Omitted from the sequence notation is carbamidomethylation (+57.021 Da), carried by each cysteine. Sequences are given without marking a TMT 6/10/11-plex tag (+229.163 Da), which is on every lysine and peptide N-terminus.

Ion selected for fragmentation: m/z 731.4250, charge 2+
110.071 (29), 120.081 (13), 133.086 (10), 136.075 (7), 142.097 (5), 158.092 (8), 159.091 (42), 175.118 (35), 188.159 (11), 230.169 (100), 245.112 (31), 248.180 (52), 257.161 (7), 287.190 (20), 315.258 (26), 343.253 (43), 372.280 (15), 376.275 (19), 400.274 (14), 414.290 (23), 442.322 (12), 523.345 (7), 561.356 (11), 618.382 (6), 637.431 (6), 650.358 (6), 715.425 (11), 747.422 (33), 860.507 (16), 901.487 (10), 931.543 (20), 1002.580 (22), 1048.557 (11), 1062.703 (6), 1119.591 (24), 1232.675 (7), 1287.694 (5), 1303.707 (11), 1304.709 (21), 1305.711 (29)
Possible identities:
* LAFGELAAWVR [0.99]
Mods: only the fixed ones; Chemical formula: C67[13C]4H109N16[15N]O16; Theoretical neutral mass: 1460.8343 Da; Explained intensity: 59%; Cleavages seen: 9 of 10; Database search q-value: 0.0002; Residues whose order the peaks leave open: W9-V10
Peak annotations: 230.169 is whole tag, 343.253 is b1, 159.091 is immonium W, 175.118 is y1, 747.422 is b5, 315.258 is a1, 1119.591 is y10, 414.290 is b2, 1002.580 is b8, 931.543 is b7, 860.507 is b6, 120.081 is immonium F, 1048.557 is y9, 715.425 is y6, 561.356 is b3, 901.487 is y8, 158.092 is y1-NH3, 257.161 is y2-NH3, 618.382 is b4

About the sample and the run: Peptides were generated by digestion with trypsin.